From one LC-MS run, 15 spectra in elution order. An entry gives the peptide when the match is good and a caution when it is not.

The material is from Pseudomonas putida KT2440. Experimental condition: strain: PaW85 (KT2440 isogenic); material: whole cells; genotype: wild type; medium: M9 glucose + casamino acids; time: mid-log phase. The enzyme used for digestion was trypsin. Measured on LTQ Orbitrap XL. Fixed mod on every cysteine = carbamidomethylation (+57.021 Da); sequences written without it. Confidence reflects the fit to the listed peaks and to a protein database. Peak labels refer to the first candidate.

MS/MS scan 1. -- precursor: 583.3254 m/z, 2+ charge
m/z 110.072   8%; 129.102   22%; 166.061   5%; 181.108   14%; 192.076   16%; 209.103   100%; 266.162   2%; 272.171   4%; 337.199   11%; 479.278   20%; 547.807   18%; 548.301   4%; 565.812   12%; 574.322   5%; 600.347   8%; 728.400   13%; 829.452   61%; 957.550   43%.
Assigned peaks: y2 +PR (272.171), y6 (600.347), y7 +Q (728.400), y8 +T (829.452), y9 +K (957.550), y9^2 (479.278), y10^2 +H (547.807), b2 +AH (209.103), b3 +K (337.199), a2 (181.108), precursor-H2O^2 (574.322), HK internal (266.162), Imm-H (110.072)
Shortlist:
- AHKTQSGALPR (confidence 99%)
Monoisotopic mass: 1164.6364 Da
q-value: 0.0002
Protein: Uncharacterized protein (PP_0695, Q88Q03)
Neutral mass: 1164.636 Da
Residues whose order the peaks leave open: S6-L9, P10-R11

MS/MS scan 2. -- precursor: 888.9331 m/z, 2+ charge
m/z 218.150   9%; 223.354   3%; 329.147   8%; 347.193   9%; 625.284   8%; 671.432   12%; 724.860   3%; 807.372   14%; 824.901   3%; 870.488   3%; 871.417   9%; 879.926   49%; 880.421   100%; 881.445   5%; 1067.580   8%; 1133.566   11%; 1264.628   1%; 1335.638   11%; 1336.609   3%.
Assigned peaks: y2 +AK (218.150), y3 +E (347.193), y5 +YD (625.284), y9 (1133.566), y11 +AM (1335.638), y12^2 +I (724.860), y14^2 +AE (824.901), b3 +QAE (329.147), b14-NH3^2 (807.372), precursor-H2O^2 (879.926), precursor-NH3^2 (880.421)
Shortlist:
- QAEIAMHDKKYDEAK (confidence 99%)
Monoisotopic mass: 1775.8512 Da
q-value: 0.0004
Protein: DUF4398 domain-containing protein (PP_1503, Q88MR6)
Neutral mass: 1775.852 Da
Residues whose order the peaks leave open: A2-E3, A5-M6, H7-K10, Y11-D12, A14-K15

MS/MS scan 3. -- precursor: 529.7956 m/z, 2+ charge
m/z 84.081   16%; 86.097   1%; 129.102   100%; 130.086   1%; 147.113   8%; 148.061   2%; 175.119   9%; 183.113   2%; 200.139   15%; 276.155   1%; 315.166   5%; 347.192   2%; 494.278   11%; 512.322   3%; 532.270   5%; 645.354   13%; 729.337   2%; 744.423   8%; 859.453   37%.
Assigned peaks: y1 +K (147.113), y2 +E (276.155), y3 +A (347.192), y5 +NA (532.270), y6 +L (645.354), y7 +V (744.423), y8 +D (859.453), y9^2 +K (494.278), b2 +AK (200.139), b3 +D (315.166), y1-H2O (129.102), y1-NH3 (130.086), b2-NH3 (183.113), Imm-K-NH3 (84.081), Imm-L/I (86.097)
Shortlist:
- AKDVLNAAEK (confidence 99%)
Monoisotopic mass: 1057.5768 Da
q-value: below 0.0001
Protein: Acetylornithine aminotransferase (argD, P59319)
Neutral mass: 1057.577 Da
Residues whose order the peaks leave open: N6-A7

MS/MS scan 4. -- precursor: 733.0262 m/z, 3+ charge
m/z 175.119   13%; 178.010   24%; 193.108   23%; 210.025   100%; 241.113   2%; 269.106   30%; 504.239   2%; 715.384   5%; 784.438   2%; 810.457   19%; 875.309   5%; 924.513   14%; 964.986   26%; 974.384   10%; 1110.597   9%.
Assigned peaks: y1 +R (175.119), y7 (810.457), y10 +SVN (1110.597), y17^2 (964.986), b2 +HM (269.106), b7 (875.309), b8 +V (974.384), a2 (241.113)
Shortlist:
- HMPEYCGVISVNPTTHAKR (confidence 90%)
Monoisotopic mass: 2196.0568 Da
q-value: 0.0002
Protein: tRNA sulfurtransferase (thiI, Q88CY4)
Neutral mass: 2196.057 Da
Residues whose order the peaks leave open: H1-M2, P3-G7, S10-N12, P13-K18

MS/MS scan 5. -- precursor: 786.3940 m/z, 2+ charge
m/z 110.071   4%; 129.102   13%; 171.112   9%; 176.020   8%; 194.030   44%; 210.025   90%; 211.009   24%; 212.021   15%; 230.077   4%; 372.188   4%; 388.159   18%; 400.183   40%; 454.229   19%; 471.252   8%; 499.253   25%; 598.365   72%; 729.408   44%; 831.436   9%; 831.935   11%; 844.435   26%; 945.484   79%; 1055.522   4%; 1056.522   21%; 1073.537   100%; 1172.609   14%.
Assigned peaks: y6 (598.365), y7 +M (729.408), y8 +D (844.435), y9 +T (945.484), y10 +Q (1073.537), y11 +V (1172.609), b2 +VA (171.112), b4 +DN (400.183), b5 +V (499.253), y10-H2O (1055.522), y10-NH3 (1056.522), a4 (372.188), DN internal (230.077)
Shortlist:
- VADNVQTDMPGGVIR (confidence 50%)
- VADNVQTDMPGGVLR (confidence 50%)
I/L variants: identical fragment masses.
Neutral mass: 1570.773 Da

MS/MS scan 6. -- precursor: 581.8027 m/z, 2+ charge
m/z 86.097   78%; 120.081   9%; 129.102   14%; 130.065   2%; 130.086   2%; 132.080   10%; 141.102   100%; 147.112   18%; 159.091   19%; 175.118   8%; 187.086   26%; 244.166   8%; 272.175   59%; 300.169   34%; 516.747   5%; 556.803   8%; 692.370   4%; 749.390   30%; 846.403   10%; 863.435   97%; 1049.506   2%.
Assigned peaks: y1 +K (147.112), y6 (692.370), y7 +G (749.390), y8 +N (863.435), y9 +W (1049.506), b2 +LW (300.169), y1-H2O (129.102), y1-NH3 (130.086), y8-NH3 (846.403), y9-NH3^2 (516.747), a2 (272.175), Imm-L/I (86.097), Imm-F (120.081), Imm-W (159.091)
Shortlist:
- LWNGGNQFVK (confidence 99%)
Monoisotopic mass: 1161.5931 Da
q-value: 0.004
Protein: Uncharacterized protein (PP_5643, A0A140FWJ5)
Neutral mass: 1161.591 Da
Residues whose order the peaks leave open: G5-V9

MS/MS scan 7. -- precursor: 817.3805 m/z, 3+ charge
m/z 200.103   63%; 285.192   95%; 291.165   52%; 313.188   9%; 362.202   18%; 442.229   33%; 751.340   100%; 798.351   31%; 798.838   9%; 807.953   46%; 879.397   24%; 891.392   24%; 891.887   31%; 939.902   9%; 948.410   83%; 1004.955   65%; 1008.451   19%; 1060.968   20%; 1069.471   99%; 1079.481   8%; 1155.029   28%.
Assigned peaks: y3 +SGK (291.165), y4 +A (362.202), y8 (751.340), y9 +Q (879.397), y10 +E (1008.451), y11 +A (1079.481), y16^2 (798.351), y17^2 +W (891.392), y18^2 +N (948.410), y19^2 +I (1004.955), y20^2 +E (1069.471), b3 +AAG (200.103), b4 +I (313.188), b5 +E (442.229), y18-NH3^2 (939.902), y20-NH3^2 (1060.968), a4 (285.192), y17^2 iso1 (891.887)
Shortlist:
- AAGIEINWSGKDEAEQGTCAASGK (confidence 99%)
Monoisotopic mass: 2449.1180 Da
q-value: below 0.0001
Protein: GDP-mannose 4,6-dehydratase (gmd, Q88LX8)
Neutral mass: 2449.120 Da
Residues whose order the peaks leave open: A1-G3, S9-E13, G17-A20, S22-K24

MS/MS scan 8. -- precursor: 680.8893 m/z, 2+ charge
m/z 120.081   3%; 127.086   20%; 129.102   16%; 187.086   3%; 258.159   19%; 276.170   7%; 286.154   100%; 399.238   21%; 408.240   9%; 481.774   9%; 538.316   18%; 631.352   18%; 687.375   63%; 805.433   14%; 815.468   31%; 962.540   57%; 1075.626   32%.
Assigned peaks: y7 (687.375), y8 +K (815.468), y8^2 (408.240), y9 +F (962.540), y9^2 (481.774), y10 +I (1075.626), y10^2 (538.316), y11^2 +W (631.352), b2 +VW (286.154), b3 +I (399.238), a2 (258.159), FK internal (276.170), Imm-F (120.081)
Shortlist:
- VWIFKGEVIGGR (confidence 90%)
Monoisotopic mass: 1359.7663 Da
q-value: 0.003
Protein: Small ribosomal subunit protein uS3 (rpsC, Q88QM9)
Neutral mass: 1359.764 Da
Residues whose order the peaks leave open: G6-R12

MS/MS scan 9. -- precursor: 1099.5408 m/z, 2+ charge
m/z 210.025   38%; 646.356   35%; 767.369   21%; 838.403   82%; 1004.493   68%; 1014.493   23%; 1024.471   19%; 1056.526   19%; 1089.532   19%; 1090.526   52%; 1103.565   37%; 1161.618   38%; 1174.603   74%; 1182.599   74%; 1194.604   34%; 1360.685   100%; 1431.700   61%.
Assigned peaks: y5 (646.356), y9 (1004.493), y10 +V (1103.565), y11 +A (1174.603), y12 +W (1360.685), y13 +A (1431.700), y19^2 (1014.493), b8 (767.369), b9 +A (838.403), b10 +W (1024.471), b12 +AV (1194.604), precursor-H2O^2 (1090.526)
Shortlist:
- AVSIGDSHAWAVATADQLETR (confidence 45%)
- AVSLGDSHAWAVATADQLETR (confidence 45%)
I/L variants: identical fragment masses.
Neutral mass: 2197.067 Da

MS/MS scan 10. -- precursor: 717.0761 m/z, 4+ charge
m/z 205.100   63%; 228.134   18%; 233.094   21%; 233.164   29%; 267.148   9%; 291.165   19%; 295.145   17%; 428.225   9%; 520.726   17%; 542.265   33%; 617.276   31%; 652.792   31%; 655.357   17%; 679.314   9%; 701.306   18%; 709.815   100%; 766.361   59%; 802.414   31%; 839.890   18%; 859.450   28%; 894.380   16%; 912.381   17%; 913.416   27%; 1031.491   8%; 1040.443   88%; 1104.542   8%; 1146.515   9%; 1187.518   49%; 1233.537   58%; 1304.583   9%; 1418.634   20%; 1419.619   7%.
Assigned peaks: y3 +SGK (291.165), y4 +H (428.225), y5 +N (542.265), y6 +L (655.357), y7 +F (802.414), y9 +ND (1031.491), y10 +D (1146.515), y11 +S (1233.537), y11^2 (617.276), y12 +A (1304.583), y12^2 (652.792), y13 +N (1418.634), y13^2 (709.815), y14^2 +I (766.361), y15^2 +F (839.890), y16^2 +F (913.416), b2 +TM (233.094), b9 (912.381), b10 +Q (1040.443), b10^2 (520.726), b11 +F (1187.518), y13-NH3^2 (701.306), b9-H2O (894.380), a2 (205.100), IN internal (228.134), FF-CO internal (267.148), FF internal (295.145)
Shortlist:
- TMEPHSASAQFFINASDNDFLNHSGK (confidence 99%)
Monoisotopic mass: 2864.2824 Da
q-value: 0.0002
Protein: Peptidyl-prolyl cis-trans isomerase (ppiB, Q88IU6)
Neutral mass: 2864.275 Da
Residues whose order the peaks leave open: T1-M2, E3-A9, N18-D19, S24-K26

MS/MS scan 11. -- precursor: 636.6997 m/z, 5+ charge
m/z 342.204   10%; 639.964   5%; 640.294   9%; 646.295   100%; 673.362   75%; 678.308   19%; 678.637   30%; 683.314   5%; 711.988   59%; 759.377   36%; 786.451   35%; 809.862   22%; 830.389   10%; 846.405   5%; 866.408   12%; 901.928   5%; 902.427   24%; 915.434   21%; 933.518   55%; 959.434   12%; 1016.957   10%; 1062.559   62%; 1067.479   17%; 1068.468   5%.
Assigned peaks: y6 (683.314), y7 +F (830.389), y13^2 (809.862), y14^2 +L (866.408), y15^2 +A (901.928), y16^2 +D (959.434), y16^3 (639.964), y17^2 +D (1016.957), y17^3 (678.308), y18^2 +T (1067.479), y18^3 (711.988), b5 (646.295), b6 +L (759.377), b7 +S (846.405), b8-H2O (915.434), y16^3 iso1 (640.294), y17^3 iso1 (678.637)
Shortlist:
- NRYPDLSSLTDDALEQHWHAFGHQEGR (confidence 90%)
Monoisotopic mass: 3178.4605 Da
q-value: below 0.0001
Protein: Glycosyl transferase (PP_1786, Q88LZ0)
Neutral mass: 3178.462 Da
Residues whose order the peaks leave open: N1-D5, S8-L9, E15-A20, G22-R27

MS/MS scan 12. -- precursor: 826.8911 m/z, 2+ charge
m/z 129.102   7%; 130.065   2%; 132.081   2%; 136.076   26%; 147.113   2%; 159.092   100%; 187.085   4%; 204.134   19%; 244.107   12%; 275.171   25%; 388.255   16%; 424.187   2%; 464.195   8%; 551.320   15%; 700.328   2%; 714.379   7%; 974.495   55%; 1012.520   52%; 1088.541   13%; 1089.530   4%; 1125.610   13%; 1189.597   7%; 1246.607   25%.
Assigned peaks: y1 +K (147.113), y2 +G (204.134), y3 +A (275.171), y4 +L (388.255), y5 +Y (551.320), y6 +Y (714.379), y8 +PY (974.495), y9 +N (1088.541), y10 +T (1189.597), y11 +G (1246.607), b4 (464.195), y1-H2O (129.102), GW internal (244.107), PYY internal (424.187), Imm-Y (136.076), Imm-W (159.092)
Shortlist:
- YGWGTNPYYYLAGK (confidence 99%)
Monoisotopic mass: 1651.7671 Da
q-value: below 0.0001
Protein: Aldolase/synthase (PP_1791, Q88LY5)
Neutral mass: 1651.768 Da
Residues whose order the peaks leave open: Y1-W3, P7-Y8

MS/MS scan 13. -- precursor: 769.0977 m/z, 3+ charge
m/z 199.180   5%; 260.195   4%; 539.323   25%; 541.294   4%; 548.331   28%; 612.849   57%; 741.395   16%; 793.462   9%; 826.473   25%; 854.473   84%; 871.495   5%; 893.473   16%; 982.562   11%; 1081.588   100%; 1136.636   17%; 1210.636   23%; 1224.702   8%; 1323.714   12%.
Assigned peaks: y2 +LK (260.195), y9 (1081.588), y9^2 (541.294), y10 +E (1210.636), y11 +L (1323.714), b7 (741.395), b8 +I (854.473), b9 +K (982.562), b10^2 +L (548.331), b11 +E (1224.702), b11^2 (612.849), b16^2 (893.473), b10-H2O^2 (539.323), a8 (826.473)
Shortlist:
- RLGVEEGIKLEPSTFELFLK (confidence 90%)
Monoisotopic mass: 2304.2729 Da
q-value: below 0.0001
Protein: Phosphoribosylaminoimidazole-succinocarboxamide synthase (purC, Q88NG9)
Neutral mass: 2304.271 Da
Residues whose order the peaks leave open: R1-G7, P12-E16, L17-F18, L19-K20

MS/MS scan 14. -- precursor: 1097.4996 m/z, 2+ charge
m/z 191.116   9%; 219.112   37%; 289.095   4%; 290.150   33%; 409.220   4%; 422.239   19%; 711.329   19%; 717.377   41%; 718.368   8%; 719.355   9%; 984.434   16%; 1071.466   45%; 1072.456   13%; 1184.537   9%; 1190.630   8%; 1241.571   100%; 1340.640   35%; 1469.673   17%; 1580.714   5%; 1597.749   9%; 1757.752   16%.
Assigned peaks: y4 (422.239), y7 +SSD (711.329), y9 +SW (984.434), y10 +S (1071.466), y11 +L (1184.537), y12 +G (1241.571), y13 +V (1340.640), y14 +E (1469.673), y15 +Q (1597.749), y16 +C (1757.752), b2 +FA (219.112), b3 +A (290.150), y15-NH3 (1580.714), a2 (191.116), CQ internal (289.095)
Shortlist:
- FAAFCQEVGLSSWSSDFGAK (confidence 99%)
Monoisotopic mass: 2192.9837 Da
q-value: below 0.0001
Protein: Uncharacterized protein (PP_5467, A0A140FW16)
Neutral mass: 2192.985 Da
Residues whose order the peaks leave open: F1-A2, S12-W13, S14-D16, F17-K20

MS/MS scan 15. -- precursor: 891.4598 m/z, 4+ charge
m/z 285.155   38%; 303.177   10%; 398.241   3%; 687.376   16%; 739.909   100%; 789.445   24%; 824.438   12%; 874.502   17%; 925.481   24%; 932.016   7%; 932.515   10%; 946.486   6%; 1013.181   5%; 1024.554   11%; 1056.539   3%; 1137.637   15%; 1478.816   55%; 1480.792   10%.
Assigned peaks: y2 +QR (303.177), y6 (687.376), y7 +H (824.438), y8 +T (925.481), y9 +V (1024.554), y10 +L (1137.637), y13 +PMI (1478.816), y13^2 (739.909), y14^2 +V (789.445), y16^2 +GL (874.502), y17^2 +D (932.016), b3 +GIN (285.155), b4 +I (398.241), y17^2 iso1 (932.515)
Shortlist:
- GINIESIMQKEAEEQDGLVPMILVTHGVVEQR (confidence 90%)
Monoisotopic mass: 3561.8171 Da
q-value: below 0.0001
Protein: Homoserine dehydrogenase (hom, Q88MU8)
Neutral mass: 3561.810 Da
Residues whose order the peaks leave open: G1-N3, E5-Q15, G17-L18, P20-I22, G27-E30, Q31-R32